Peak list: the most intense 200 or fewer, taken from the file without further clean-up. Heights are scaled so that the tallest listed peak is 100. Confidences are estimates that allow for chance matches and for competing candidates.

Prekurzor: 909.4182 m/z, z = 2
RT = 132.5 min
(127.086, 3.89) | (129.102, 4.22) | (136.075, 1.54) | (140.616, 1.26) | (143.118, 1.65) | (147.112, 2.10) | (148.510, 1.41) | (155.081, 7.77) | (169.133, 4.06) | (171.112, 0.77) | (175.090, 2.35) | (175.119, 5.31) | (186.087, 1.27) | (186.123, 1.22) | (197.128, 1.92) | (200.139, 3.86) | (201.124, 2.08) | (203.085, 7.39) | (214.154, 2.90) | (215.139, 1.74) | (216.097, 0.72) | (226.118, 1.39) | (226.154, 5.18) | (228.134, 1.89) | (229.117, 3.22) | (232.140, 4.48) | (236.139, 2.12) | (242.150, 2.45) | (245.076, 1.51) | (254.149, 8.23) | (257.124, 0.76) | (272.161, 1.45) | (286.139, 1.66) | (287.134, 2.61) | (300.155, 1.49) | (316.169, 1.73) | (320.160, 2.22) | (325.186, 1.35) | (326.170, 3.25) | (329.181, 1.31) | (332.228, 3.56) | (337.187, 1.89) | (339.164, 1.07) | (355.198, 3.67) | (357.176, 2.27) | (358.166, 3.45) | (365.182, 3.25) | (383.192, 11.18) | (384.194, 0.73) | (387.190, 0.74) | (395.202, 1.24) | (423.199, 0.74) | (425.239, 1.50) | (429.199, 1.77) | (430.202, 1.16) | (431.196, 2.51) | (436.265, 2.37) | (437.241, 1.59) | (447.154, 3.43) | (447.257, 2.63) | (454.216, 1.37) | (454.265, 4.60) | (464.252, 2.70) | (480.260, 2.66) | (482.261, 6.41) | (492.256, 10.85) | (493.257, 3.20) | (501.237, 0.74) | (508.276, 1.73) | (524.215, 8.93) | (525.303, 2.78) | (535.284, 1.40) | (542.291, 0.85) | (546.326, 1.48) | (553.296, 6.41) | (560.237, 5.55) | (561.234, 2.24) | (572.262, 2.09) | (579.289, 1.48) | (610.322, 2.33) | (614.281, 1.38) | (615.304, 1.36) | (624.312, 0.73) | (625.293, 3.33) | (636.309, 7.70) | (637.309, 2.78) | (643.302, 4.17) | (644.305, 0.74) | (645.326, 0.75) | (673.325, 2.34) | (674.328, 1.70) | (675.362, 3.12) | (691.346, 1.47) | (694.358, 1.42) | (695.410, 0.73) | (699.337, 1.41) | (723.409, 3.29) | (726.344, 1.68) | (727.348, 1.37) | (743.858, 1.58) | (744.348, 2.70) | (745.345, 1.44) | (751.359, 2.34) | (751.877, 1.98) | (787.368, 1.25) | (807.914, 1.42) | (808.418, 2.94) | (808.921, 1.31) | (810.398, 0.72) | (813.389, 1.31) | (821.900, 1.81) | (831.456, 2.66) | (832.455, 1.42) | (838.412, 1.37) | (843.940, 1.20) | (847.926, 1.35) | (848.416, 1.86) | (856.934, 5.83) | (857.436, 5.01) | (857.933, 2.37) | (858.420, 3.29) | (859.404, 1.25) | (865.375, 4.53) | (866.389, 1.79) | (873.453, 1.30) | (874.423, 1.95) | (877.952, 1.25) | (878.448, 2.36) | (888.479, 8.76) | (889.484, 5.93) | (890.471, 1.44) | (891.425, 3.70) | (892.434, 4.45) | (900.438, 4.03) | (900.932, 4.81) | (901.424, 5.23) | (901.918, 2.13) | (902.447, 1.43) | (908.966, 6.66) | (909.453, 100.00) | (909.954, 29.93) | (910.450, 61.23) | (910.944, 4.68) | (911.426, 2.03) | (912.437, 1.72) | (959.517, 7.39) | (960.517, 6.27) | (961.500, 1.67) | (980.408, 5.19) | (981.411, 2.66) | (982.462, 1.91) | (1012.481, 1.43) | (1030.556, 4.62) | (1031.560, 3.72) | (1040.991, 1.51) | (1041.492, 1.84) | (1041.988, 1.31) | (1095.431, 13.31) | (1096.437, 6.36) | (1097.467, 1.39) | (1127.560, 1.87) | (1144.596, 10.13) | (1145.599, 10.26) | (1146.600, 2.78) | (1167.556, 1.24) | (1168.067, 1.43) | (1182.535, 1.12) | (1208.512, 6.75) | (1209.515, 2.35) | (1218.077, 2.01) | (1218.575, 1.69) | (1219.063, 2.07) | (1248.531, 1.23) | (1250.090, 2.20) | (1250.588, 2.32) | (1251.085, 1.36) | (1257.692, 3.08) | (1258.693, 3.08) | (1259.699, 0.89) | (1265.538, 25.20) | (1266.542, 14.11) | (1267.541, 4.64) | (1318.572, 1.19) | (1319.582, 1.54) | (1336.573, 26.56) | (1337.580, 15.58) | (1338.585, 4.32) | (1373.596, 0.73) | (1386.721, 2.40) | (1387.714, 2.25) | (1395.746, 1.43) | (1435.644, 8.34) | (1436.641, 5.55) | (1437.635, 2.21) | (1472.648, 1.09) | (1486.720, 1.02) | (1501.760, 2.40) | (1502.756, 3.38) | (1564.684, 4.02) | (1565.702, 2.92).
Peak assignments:
y1 175.119
y2 232.140
y3 395.202
y4 492.256
y5 579.289
y6 636.309
y8 865.375
y9 980.408
y10 1095.431
y11 1208.512
y12 1265.538
y13 1336.573
y14 1435.644
y15 1564.684
b2 155.081
b3 254.149
b4 383.192
b5 482.261
b6 553.296
b7 610.322
b8 723.409
b12 1182.535
y13-H2O 1318.572
b3-H2O 236.139
b4-H2O 365.182
b5-H2O 464.252
b6-H2O 535.284
a2 127.086
a3 226.154
a4 355.198
a5 454.265
a6 525.303
a8 695.410
int. VA-CO 143.118
int. PV-CO 169.133
int. VA 171.112
int. PV 197.128
int. VE-CO 201.124
int. VAG 228.134
int. VE 229.117
int. AGL 242.150
int. GLD 286.139
int. EVA 300.155
int. PVE 326.170
int. EVAG 357.176
int. PVEV 425.239
imm Y 136.075
b4 iso1 384.194
y4 iso1 493.257
y6 iso1 637.309
y9 iso1 981.411
y10 iso1 1096.437
y11 iso1 1209.515
y12 iso1 1266.542
y12 iso2 1267.541
y13-H2O iso1 1319.582
y13 iso1 1337.580
y13 iso2 1338.585
y14 iso1 1436.641
y14 iso2 1437.635
Likeliest peptide: GPVEVAGLDDNDGSPYGR
Confidence: confident, 99%
Runners-up: -
Mods: none
Molecular formula: C76H116N22O30
Calculated mass: 1816.8228 Da
Mass error: -0.5 ppm
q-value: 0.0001
Apparently also in the isolation window: MAIDEINAAGGVEVDGKK (2+, m/z 908.96): y1 147.112, b2 203.085, b3 316.169, y3 332.228, b4 431.196, y4 447.257, y5 546.326, b5 560.237, b6 673.325, y6 675.362, b7 787.368, y8 831.456, y9 888.479, y10 959.517, y11 1030.556, y12 1144.596, y14 1386.721

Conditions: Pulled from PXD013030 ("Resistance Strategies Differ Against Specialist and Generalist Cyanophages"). The sample: organism: Synechococcus; treatment: cyanophage infection. The peptides come from proteins digested with trypsin. Spectra from Q Exactive, fragmentation method HCD.